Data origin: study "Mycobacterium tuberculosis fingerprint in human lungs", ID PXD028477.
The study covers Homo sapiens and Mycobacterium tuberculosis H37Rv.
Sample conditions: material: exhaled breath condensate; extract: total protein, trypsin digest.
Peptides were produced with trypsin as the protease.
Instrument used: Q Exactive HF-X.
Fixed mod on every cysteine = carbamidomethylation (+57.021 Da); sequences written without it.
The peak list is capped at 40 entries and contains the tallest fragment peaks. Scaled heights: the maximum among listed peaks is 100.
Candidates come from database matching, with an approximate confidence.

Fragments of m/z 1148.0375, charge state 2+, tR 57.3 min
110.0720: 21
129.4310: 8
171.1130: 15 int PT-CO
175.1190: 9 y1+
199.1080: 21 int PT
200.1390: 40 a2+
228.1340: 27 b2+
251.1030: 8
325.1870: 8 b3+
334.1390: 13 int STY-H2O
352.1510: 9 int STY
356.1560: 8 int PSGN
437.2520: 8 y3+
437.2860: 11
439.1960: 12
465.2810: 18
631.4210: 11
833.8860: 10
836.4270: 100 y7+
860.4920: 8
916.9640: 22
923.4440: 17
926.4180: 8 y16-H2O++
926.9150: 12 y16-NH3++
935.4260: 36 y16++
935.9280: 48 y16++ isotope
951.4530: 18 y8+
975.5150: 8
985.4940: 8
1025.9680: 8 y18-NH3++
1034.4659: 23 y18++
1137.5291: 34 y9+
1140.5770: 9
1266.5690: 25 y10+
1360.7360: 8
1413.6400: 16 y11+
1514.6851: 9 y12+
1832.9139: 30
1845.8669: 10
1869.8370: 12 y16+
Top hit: NLPTPSGNTFEWDPNSTYVR, 99%
Elemental formula: C102H147N27O34; Calculated monoisotopic mass: 2294.0604 Da; Mass error: +0.0 ppm; Matched intensity: 70%; Bond coverage: 11 of 19; Protein match: Aconitate hydratase A (acn, O53166); Taxon: Mycobacterium tuberculosis; Measured neutral mass: 2294.060 Da